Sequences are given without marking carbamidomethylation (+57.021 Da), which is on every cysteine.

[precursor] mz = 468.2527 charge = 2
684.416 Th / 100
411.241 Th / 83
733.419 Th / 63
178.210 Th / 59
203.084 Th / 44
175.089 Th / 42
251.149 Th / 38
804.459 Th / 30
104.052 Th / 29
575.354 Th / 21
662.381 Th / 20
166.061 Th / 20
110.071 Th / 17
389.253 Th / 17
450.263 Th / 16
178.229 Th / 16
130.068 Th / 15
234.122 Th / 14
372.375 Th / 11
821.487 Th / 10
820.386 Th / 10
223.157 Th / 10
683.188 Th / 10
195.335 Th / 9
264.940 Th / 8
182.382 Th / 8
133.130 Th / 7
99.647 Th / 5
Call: MAASSVK(gg)K
Probability: 0.65
Lower-ranked matches: MAASSVKK(gg) (0.35)
Too few site-determining ions to place the modification firmly.
Protein match: Myb-binding protein 1A (MYBBP1A, Q9BQG0); Location: 253-260; Protein's organism: Homo sapiens
Marked peaks for the leading candidate:
733.419 y6
203.084 b2
175.089 a2
804.459 y7
104.052 imm. M
575.354 y4
662.381 y5
389.253 y2

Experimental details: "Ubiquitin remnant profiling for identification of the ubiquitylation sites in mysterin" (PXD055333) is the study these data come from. The sample is from Homo sapiens. HEK293T lysates trypsin-digested; K-ε-GG ubiquitin remnant peptides enriched (PTMScan kit); EASY-nLC 1200 C18 120-min gradient; Orbitrap Fusion Lumos DDA, HCD 30%. The protease here was trypsin. Fragmentation: HCD; instrument: Orbitrap Fusion Lumos.